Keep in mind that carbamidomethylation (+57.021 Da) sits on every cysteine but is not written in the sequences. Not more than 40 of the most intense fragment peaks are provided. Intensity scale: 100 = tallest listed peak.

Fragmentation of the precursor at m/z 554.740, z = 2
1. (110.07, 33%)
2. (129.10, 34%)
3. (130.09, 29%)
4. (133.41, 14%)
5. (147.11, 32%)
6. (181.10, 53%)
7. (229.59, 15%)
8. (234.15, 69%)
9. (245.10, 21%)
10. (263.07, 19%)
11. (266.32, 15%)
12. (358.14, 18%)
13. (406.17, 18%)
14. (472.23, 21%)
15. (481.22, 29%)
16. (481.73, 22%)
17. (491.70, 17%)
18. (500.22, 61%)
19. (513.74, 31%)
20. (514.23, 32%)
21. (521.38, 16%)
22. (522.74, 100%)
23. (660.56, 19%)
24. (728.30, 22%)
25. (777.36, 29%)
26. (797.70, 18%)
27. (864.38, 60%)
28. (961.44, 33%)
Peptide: M(ox)PSYNHESK [0.99]
Modified residues: oxidation on M1; Calculated mass: 1107.4655 Da; Bond coverage: 5 of 8; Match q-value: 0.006
Peak annotations:
mz,ion
110.07,imm(H)
129.10,y1-H2O
130.09,y1-NH3
147.11,y1
181.10,b2-CH4SO
234.15,y2
245.10,b2
481.22,y8++
522.74,parent-CH4SO++
777.36,y6
864.38,y7
961.44,y8

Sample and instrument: Proteolytic enzyme: trypsin. Fragmentation by HCD.